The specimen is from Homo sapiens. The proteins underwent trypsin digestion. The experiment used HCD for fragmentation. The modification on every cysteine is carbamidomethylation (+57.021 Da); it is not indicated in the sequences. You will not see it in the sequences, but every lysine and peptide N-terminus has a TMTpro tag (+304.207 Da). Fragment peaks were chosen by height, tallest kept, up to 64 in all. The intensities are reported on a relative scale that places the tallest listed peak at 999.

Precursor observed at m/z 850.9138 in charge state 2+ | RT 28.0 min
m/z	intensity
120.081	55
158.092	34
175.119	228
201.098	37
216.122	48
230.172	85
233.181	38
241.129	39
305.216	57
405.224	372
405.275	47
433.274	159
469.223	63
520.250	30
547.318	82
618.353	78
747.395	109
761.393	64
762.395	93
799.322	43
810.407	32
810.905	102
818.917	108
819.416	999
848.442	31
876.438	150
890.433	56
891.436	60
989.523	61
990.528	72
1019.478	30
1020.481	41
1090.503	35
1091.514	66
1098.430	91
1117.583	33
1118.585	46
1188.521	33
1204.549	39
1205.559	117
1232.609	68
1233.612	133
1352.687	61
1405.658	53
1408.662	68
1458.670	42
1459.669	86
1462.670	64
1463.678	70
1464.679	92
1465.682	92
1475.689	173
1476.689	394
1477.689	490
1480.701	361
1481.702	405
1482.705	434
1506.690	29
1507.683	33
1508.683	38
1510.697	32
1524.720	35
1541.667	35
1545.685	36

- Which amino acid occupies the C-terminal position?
  Arginine (R).

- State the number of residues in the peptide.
  It has 11 residues.

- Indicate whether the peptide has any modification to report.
  Yes. Reportable: oxidation on M10.

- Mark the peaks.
  imm F = 120.081, y1-NH3 = 158.092, y1 = 175.119, tag ion = 305.216, y3-CH4SO = 405.224, a1 = 405.275, b1 = 433.274, y3 = 469.223, y4-CH4SO = 520.250, b2 = 547.318, b3 = 618.353, b4 = 747.395, y6-CH4SO = 761.393, p-CH4SO 2+ = 818.917, a5 = 848.442, b5 = 876.438, y7-CH4SO = 890.433, y7-CH4SO iso1 = 891.436, b6 = 989.523, b6 iso1 = 990.528, y8-CH4SO = 1019.478, b7 = 1117.583, b7 iso1 = 1118.585, b8 = 1232.609

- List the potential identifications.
  QNAEELQDFM[Oxidation]R, firm

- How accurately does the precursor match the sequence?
  -1.7 ppm, based on a calculated m/z of 850.9153.

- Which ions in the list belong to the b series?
  b1, b2, b3, b4, b5, b6, b7 and b8.

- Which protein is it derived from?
  RNA polymerase II-associated protein 3 (RPAP3, Q9H6T3), residues 16 to 26.